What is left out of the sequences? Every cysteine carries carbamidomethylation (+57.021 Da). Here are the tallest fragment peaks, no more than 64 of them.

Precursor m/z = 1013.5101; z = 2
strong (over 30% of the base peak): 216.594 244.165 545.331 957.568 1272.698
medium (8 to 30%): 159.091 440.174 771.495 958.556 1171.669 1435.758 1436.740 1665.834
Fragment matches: y2 at 244.17, y5 at 545.33, y7 at 771.50, y8 at 957.57, y10 at 1171.67, y11 at 1272.70, y12 at 1435.76, y14 at 1665.83, immonium W at 159.09
Proposed sequence: TGTTDDYTDVWLILSTPK
Probability: 90%
Modified residues: none; Formula: C91H140N20O32; Precursor error: +5.6 ppm; Explained intensity: 70%; Backbone bonds with an ion: 8 of 17; From protein: Penicillin-binding protein PBP1B (pbp1b, A0AAX1K2I8); Location: 647-664; Neutral mass: 2025.006 Da

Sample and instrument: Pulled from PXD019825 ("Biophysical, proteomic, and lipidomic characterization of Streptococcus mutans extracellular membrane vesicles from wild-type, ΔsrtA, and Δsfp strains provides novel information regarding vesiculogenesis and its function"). Sample source (organism): Streptococcus mutans serotype C. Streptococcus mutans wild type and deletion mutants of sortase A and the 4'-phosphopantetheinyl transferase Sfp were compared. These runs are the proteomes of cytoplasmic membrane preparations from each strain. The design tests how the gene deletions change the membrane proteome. Proteolysis: trypsin. Instrument of acquisition: Q Exactive HF.